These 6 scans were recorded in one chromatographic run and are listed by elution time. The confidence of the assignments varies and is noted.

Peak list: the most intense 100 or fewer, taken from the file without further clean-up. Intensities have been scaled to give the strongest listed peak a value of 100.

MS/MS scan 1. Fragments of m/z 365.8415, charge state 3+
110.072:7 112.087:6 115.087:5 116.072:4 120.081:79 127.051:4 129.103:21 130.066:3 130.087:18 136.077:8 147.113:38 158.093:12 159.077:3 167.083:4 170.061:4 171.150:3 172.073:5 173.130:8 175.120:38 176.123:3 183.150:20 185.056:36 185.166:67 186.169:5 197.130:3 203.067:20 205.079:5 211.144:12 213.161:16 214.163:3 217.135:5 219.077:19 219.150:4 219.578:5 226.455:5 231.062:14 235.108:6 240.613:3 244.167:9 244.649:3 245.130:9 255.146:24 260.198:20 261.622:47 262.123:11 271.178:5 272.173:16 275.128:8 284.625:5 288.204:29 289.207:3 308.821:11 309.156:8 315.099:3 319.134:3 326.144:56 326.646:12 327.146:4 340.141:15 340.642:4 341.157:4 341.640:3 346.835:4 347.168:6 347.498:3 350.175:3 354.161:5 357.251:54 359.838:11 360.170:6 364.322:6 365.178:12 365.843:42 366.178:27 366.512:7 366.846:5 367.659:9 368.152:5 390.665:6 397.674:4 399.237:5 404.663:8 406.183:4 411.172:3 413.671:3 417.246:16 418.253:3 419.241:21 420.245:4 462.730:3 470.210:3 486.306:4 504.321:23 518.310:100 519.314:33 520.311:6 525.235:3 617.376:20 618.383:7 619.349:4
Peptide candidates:
- GNINIEELR with a calcium ion in place of two protons (+37.947 Da) (unlocalised)	0.40
Labelled peaks: 112.087 immonium R-NH3, 158.093 y1-NH3, 172.073 b2, 175.120 y1, 176.123 y1+i, 271.178 y2-NH3, 288.204 y2, 289.207 y2+i, 308.821 y7(3+), 309.156 y7(3+)+i, 346.835 y8(3+), 359.838 precursor-H2O(3+), 360.170 precursor-H2O(3+)+i, 365.843 precursor(3+), 366.178 precursor(3+)+i, 366.512 precursor(3+)+2i, 366.846 precursor(3+)+3i, 397.674 y6-NH3(2+), 399.237 y3-H2O, 406.183 y6(2+), 417.246 y3, 418.253 y3+i, 462.730 y7(2+)

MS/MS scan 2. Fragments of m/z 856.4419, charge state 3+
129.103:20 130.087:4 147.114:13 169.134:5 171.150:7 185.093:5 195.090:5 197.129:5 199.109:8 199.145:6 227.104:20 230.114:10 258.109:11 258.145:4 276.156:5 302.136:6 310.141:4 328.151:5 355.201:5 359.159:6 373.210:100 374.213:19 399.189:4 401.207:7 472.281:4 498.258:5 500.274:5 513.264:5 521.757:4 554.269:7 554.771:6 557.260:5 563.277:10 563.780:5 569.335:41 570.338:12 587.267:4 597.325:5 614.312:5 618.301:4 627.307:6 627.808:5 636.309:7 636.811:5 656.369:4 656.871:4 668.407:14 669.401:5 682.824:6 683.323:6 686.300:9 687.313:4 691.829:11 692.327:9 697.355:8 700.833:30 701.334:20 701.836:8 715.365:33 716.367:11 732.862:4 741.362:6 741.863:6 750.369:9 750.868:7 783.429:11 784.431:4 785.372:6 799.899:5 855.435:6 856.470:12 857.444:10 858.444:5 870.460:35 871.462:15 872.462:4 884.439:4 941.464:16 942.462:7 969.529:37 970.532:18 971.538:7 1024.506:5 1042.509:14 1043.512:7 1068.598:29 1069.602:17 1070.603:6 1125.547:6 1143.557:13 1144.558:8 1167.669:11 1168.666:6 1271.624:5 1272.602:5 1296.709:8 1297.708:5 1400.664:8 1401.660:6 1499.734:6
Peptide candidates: unassigned

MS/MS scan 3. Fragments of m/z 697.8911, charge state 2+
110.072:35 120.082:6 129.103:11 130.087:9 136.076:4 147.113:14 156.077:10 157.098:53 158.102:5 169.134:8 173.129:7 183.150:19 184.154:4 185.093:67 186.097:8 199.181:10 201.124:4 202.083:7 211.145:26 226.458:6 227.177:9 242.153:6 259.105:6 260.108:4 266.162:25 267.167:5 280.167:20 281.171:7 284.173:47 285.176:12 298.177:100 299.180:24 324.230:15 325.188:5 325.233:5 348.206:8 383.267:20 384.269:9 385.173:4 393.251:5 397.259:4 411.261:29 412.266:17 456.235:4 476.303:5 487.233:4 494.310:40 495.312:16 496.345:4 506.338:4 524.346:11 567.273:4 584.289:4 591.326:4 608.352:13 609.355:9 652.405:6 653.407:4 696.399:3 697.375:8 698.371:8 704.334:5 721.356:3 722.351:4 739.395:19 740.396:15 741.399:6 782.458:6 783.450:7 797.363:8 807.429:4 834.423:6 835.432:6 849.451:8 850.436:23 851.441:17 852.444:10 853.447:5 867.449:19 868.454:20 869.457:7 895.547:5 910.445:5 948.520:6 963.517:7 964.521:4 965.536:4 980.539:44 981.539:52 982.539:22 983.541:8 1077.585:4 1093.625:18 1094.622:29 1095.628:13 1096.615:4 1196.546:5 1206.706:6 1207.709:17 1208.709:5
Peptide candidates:
- SPLLLEMNPIHK with an M+3 precursor	0.99
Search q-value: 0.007
Labelled peaks: 110.072 immonium H, 129.103 y1-H2O, 130.087 y1-NH3, 147.113 y1, 157.098 a2, 158.102 a2+i, 183.150 int(PL-CO), 184.154 int(PL-CO)+i, 185.093 b2, 186.097 b2+i, 199.181 int(LL-CO), 211.145 int(PL), 227.177 int(LL), 266.162 y2-H2O, 267.167 y2-H2O+i, 280.167 b3-H2O, 281.171 b3-H2O+i, 284.173 y2, 285.176 y2+i, 298.177 b3, 299.180 b3+i, 324.230 int(PLL), 325.188 int(NPI), 325.233 int(PLL)+i, 348.206 int(PIH), 383.267 a4, 384.269 a4+i, 393.251 b4-H2O, 397.259 y3, 411.261 b4, 412.266 b4+i, 476.303 y4-H2O, 494.310 y4, 495.312 y4+i, 506.338 b5-H2O, 524.346 b5, 591.326 y5-NH3, 608.352 y5, 609.355 y5+i, 739.395 y6, 740.396 y6+i, 741.399 y6+2i, 963.517 y8-H2O, 964.521 y8-H2O+i, 1077.585 y9-NH3

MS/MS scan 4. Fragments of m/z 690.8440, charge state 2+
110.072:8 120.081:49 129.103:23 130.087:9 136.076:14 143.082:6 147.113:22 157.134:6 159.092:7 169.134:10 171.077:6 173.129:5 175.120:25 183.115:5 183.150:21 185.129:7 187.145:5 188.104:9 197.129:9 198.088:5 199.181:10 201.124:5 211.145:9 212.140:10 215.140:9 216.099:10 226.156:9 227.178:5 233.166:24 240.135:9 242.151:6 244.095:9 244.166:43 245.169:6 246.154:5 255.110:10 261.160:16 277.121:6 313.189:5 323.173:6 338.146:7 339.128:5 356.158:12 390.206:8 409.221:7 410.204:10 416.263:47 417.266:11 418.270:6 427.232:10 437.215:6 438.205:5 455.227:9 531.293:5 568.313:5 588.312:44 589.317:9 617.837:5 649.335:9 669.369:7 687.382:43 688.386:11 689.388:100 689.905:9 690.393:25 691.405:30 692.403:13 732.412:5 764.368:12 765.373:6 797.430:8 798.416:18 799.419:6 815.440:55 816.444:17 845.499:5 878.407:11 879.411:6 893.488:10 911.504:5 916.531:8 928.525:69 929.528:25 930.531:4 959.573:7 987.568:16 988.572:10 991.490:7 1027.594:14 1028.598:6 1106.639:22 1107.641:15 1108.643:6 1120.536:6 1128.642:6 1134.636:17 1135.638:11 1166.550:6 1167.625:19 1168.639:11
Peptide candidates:
- IFELNN(+0.98)GSMQVK	0.80
Labelled peaks: 120.081 immonium F, 129.103 y1-H2O, 130.087 y1-NH3, 147.113 y1, 233.166 a2, 261.160 b2, 390.206 b3, 649.335 y6, 764.368 y7, 765.373 y7+i, 878.407 y8, 879.411 y8+i, 991.490 y9, 1120.536 y10

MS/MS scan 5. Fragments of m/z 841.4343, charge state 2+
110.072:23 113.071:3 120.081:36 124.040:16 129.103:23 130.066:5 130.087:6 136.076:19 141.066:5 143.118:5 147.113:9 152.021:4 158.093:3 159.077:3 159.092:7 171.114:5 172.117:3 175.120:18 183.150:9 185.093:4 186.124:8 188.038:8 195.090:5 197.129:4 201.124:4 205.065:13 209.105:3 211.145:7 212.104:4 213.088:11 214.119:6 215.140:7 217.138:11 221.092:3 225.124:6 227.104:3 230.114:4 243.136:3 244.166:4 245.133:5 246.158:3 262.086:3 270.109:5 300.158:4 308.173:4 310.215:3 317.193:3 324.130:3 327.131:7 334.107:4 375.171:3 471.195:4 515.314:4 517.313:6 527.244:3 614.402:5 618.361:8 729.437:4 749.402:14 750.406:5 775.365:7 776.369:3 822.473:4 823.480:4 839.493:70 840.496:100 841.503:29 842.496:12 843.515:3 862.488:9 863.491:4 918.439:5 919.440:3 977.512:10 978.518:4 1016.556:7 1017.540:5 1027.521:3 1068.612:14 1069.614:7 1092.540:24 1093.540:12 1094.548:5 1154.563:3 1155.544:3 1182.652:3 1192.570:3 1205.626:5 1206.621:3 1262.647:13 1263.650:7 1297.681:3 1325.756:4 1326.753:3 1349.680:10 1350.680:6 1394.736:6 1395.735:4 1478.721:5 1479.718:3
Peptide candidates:
- WTPDNPELDVGIGLR	0.80
Labelled peaks: 158.093 y1-NH3, 159.092 immonium W, 175.120 y1, 614.402 y6, 729.437 y7, 1068.612 y10, 1069.614 y10+i, 1182.652 y11, 1297.681 y12, 1394.736 y13, 1395.735 y13+i

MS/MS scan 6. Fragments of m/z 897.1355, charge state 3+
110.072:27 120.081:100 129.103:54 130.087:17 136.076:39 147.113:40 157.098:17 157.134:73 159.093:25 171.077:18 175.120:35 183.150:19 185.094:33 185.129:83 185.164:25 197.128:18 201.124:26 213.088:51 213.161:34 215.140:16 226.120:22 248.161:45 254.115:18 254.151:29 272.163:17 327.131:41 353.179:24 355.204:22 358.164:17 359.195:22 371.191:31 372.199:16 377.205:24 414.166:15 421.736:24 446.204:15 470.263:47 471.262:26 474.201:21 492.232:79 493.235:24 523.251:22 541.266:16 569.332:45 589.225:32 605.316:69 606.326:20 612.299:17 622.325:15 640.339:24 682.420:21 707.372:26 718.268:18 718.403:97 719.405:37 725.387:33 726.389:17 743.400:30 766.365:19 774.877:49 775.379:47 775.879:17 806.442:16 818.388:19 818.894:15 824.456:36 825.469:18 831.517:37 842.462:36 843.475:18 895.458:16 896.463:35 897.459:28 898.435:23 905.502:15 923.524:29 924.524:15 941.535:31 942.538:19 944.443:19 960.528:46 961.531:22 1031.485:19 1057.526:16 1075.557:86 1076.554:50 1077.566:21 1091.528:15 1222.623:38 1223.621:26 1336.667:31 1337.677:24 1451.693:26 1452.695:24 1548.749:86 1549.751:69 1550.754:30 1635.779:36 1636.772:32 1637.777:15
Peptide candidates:
- LASTPSSVVVLSPDNFDE(+14.02)IVLDETK	0.85
Labelled peaks: 120.081 immonium F, 129.103 y1-H2O, 130.087 y1-NH3, 147.113 y1, 157.098 int(PS-CO), 157.134 a2, 185.094 int(PS), 185.129 b2, 185.164 int(VL-CO), 201.124 int(LS), 213.088 int(PD), 213.161 int(VL), 248.161 y2, 254.151 b3-H2O, 272.163 b3, 327.131 int(PDN), 358.164 int(LDE), 359.195 y3-H2O, 371.191 int(PSSV), 377.205 y3, 414.166 int(SPDN), 470.263 b5, 471.262 b5+i, 474.201 int(PDNF), 492.232 y4, 493.235 y4+i, 569.332 int(PSSVVV), 589.225 int(PDNFD), 605.316 y5, 725.387 b8-H2O, 726.389 b8-H2O+i, 743.400 b8, 766.365 y13-NH3(2+), 774.877 y13(2+), 775.379 y13(2+)+i, 775.879 y13(2+)+2i, 818.388 y14(2+), 818.894 y14(2+)+i, 824.456 b9-H2O, 842.462 b9, 923.524 b10-H2O, 924.524 b10-H2O+i, 941.535 b10, 942.538 b10+i, 960.528 y8, 961.531 y8+i, 1075.557 y9, 1076.554 y9+i, 1077.566 y9+2i, 1222.623 y10, 1223.621 y10+i, 1336.667 y11, 1337.677 y11+i, 1451.693 y12, 1452.695 y12+i, 1548.749 y13, 1549.751 y13+i, 1550.754 y13+2i, 1635.779 y14, 1636.772 y14+i, 1637.777 y14+2i

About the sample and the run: The enzyme used for digestion was trypsin. Frag. method: HCD.